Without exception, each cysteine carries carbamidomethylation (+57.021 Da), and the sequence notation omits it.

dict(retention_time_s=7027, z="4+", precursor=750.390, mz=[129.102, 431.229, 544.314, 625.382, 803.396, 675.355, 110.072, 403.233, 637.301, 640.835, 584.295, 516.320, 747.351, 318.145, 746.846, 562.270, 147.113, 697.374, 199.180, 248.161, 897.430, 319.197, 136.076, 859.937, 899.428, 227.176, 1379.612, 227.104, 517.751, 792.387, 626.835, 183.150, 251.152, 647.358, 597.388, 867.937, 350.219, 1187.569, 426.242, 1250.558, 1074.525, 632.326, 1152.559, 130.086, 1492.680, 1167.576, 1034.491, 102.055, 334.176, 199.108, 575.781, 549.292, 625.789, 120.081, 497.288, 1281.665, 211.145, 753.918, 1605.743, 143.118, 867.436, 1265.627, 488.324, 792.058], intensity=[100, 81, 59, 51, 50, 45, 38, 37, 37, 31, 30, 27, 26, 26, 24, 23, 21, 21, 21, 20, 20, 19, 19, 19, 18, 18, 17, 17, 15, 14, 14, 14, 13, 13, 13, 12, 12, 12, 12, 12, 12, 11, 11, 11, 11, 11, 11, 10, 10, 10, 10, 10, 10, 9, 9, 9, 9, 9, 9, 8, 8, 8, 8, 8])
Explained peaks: E immonium at 102.06; H immonium at 110.07; F immonium at 120.08; y1-H2O at 129.10; y1-NH3 at 130.09; Y immonium at 136.08; y1 at 147.11; PE-CO internal at 199.11; LI-CO internal at 199.18; PE internal at 227.10; LI internal at 227.18; y2 at 248.16; IH internal at 251.15; y3 at 319.20; VIH internal at 350.22; b7 2+ at 426.24; b4 at 488.32; FVIH internal at 497.29; y9 2+ at 517.75; y5 at 549.29; b10-NH3 2+ at 575.78; b10 2+ at 584.30; a5 at 597.39; b5 at 625.38; y11 2+ at 625.79; b11-NH3 2+ at 632.33; b11 2+ at 640.84; b12 2+ at 697.37; y13 2+ at 746.85; y13 2+ M+1 at 747.35; b13 2+ at 753.92; y21 3+ at 792.06; y21 3+ M+1 at 792.39; y14 2+ at 803.40; y15 2+ at 859.94; y8 at 897.43; y9 at 1034.49; y19 2+ at 1074.53; b10 at 1167.58; y21 2+ at 1187.57; y11 at 1250.56; y12 at 1379.61; y13 at 1492.68
Best hit: KFVIHPESNN[Deamidated]LIIIETDHNAYTEATK (confidence 45%) or KFVIHPESN[Deamidated]NLIIIETDHNAYTEATK (confidence 45%)
Species: Homo sapiens; Neutral mass: 2997.531 Da

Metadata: This one is from Homo sapiens. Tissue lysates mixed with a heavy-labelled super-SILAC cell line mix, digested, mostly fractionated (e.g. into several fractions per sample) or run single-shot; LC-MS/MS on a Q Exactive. Experimental condition: strain: MCF7; material: cell line. Proteolysis: trypsin. Precursors were fragmented using HCD.